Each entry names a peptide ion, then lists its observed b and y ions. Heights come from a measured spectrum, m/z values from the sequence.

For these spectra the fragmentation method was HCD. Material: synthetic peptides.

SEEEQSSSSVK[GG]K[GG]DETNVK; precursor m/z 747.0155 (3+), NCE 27
217.082  879 = b2
346.124  330 = b3
475.167  220 = b4
595.312  280 = y8++
688.362  160 = y10++
705.341  220 = y6
731.878  250 = y11++
775.394  400 = y12++
818.910  739 = y13++
882.940  490 = y14++
947.479  909 = y7
1011.982  999 = y16++

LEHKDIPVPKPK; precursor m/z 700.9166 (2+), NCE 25
147.113  70 = y1
244.166  519 = y2
380.193  210 = b3
469.313  430 = y4
508.288  200 = b4
515.290  80 = b9++
579.338  90 = b10++
579.853  999 = y10++
623.315  230 = b5
644.375  90 = y11++
665.434  450 = y6
736.399  420 = b6
778.519  170 = y7
893.545  350 = y8
932.520  380 = b8
1021.640  220 = y9
1157.668  370 = b10

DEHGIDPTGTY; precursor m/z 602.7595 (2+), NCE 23
182.081  999 = y1
245.077  10 = b2
283.129  430 = y2
340.150  180 = y3
382.136  70 = b3
382.664  10 = b7++
433.188  70 = b8++
439.157  50 = b4
441.198  20 = y4
461.699  120 = b9++
512.223  659 = b10++
538.251  260 = y5
552.241  180 = b5
653.278  70 = y6
667.268  480 = b6
764.321  30 = b7
865.369  190 = b8
922.390  260 = b9
1023.438  290 = b10

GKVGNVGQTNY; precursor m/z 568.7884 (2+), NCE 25
182.081  999 = y1
186.124  792 = b2
285.192  183 = b3
296.124  719 = y2
306.677  12 = b7++
342.214  256 = b4
370.706  49 = b8++
397.172  536 = y3
421.230  85 = b9++
456.257  292 = b5
478.251  329 = b10++
525.230  73 = y4
555.325  975 = b6
582.252  366 = y5
612.346  195 = b7
681.320  183 = y6
740.405  767 = b8
795.363  61 = y7
841.453  792 = b9
852.385  97 = y8
951.453  378 = y9
955.496  804 = b10

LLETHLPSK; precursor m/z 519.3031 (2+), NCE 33
147.113  500 = y1
227.175  450 = b2
234.145  230 = y2
291.174  50 = y5++
331.198  999 = y3
341.698  120 = y6++
356.218  60 = b3
444.282  400 = y4
462.761  420 = y8++
581.341  200 = y5
594.325  420 = b5
682.388  440 = y6
707.409  170 = b6
811.431  989 = y7
891.493  20 = b8
924.515  340 = y8

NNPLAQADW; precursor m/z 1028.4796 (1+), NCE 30
205.097  380 = y1
229.093  779 = b2
320.124  170 = y2
326.146  999 = b3
391.161  140 = y3
439.230  430 = b4
510.267  460 = b5
638.326  170 = b6
800.394  599 = y7

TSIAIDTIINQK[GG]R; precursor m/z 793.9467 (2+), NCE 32
175.119  110 = y1
189.087  120 = b2
302.171  240 = b3
373.208  370 = b4
417.257  40 = y2
486.292  60 = b5
545.315  70 = y3
659.358  360 = y4
772.442  509 = y5
885.526  260 = y6
986.574  430 = y7
1101.601  999 = y8
1214.685  480 = y9
1285.722  270 = y10
1398.806  30 = y11

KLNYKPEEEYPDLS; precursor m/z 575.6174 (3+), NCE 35
106.050  999 = y1
219.134  313 = y2
242.186  119 = b2
356.229  89 = b3
431.214  45 = y4
437.245  30 = b7++
501.766  89 = b8++
519.293  254 = b4
566.288  373 = b9++
647.388  313 = b5
647.819  611 = b10++
696.346  30 = b11++
753.859  388 = b12++
873.483  30 = b7
1002.525  75 = b8
1131.568  119 = b9
1294.631  119 = b10

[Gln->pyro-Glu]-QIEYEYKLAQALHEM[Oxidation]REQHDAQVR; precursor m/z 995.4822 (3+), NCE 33
175.119  310 = y1
225.123  200 = b2
274.187  30 = y2
354.166  729 = b3
402.246  40 = y3
473.283  999 = y4
517.229  460 = b4
569.789  60 = y9++
588.310  80 = y5
625.309  30 = b10++
643.307  100 = y10++
646.272  240 = b5
707.828  20 = y11++
725.369  70 = y6
776.358  100 = y12++
809.335  30 = b6
832.900  70 = y13++
853.427  80 = y7
868.418  130 = y14++
923.938  20 = b15++
932.448  130 = y15++
967.966  340 = y16++
982.470  50 = y8
1024.508  330 = y17++
1050.514  120 = b8
1088.556  160 = y18++
1121.551  50 = b9
1138.571  410 = y9
1170.087  100 = y19++
1234.609  70 = y20++
1316.140  30 = y21++
1699.833  20 = b14

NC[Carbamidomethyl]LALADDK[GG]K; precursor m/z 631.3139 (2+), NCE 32
147.113  260 = y1
275.081  999 = b2
388.165  569 = b3
389.251  320 = y2
459.202  280 = b4
504.278  370 = y3
574.292  90 = y9++
619.305  290 = y4
690.342  689 = y5
803.426  589 = y6
874.463  869 = y7
987.547  380 = y8

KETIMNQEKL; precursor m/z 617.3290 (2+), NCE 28
258.145  333 = b2
260.197  500 = y2
359.193  166 = b3
389.239  83 = y3
472.277  250 = b4
551.782  166 = b9++
603.317  250 = b5
631.341  333 = y5
762.381  500 = y6
845.419  250 = b7
875.466  250 = y7
974.461  916 = b8
976.513  999 = y8
1105.556  749 = y9

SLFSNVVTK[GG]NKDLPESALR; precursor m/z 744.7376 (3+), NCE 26
175.119  60 = y1
201.123  290 = b2
288.203  40 = y2
336.687  70 = y6++
348.192  80 = b3
393.229  30 = y7++
435.224  60 = b4
446.272  40 = y4
571.812  40 = y10++
648.335  60 = b6
672.367  380 = y6
692.881  70 = y11++
743.405  390 = y12++
780.923  40 = b13++
785.452  80 = y7
792.939  689 = y13++
842.473  180 = y14++
899.495  290 = y15++
900.479  120 = y8
943.010  719 = y16++
1016.545  999 = y17++